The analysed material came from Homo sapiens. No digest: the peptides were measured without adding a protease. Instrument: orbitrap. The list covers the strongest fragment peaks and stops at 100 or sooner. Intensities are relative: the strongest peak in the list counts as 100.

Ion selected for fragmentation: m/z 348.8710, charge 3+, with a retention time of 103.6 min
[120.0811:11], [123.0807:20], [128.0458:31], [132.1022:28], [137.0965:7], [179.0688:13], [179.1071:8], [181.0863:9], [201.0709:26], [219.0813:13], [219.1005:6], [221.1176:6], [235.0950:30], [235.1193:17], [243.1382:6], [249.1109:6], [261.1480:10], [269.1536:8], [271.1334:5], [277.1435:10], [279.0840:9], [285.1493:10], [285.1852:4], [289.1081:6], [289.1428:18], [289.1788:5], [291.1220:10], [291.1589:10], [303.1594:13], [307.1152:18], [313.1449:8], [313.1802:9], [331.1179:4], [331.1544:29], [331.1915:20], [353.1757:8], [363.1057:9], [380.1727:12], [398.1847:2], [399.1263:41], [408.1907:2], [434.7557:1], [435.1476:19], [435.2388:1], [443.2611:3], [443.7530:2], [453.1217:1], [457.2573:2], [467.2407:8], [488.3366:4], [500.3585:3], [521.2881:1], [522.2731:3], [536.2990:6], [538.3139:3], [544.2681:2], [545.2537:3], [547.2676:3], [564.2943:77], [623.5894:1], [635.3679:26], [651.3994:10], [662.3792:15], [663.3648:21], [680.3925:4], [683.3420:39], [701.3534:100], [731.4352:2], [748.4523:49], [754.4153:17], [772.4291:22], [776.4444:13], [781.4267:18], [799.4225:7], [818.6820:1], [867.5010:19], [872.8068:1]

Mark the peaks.
imm F 120.0811, y1 132.1022, b2 235.1193, b3-H2O 380.1727, b3 398.1847, int(PYF) 408.1907, b7 2+ 457.2573, int(YFR) 467.2407, y4 500.3585, b4 545.2537, int(PYFR) 564.2943, int(PYFRV) 663.3648, b5-H2O 683.3420, b5 701.3534, int(PYFRVL) 776.4444

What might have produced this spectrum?
HPYFRVLL (very strong, 98%)

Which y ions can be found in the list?
y1 and y4.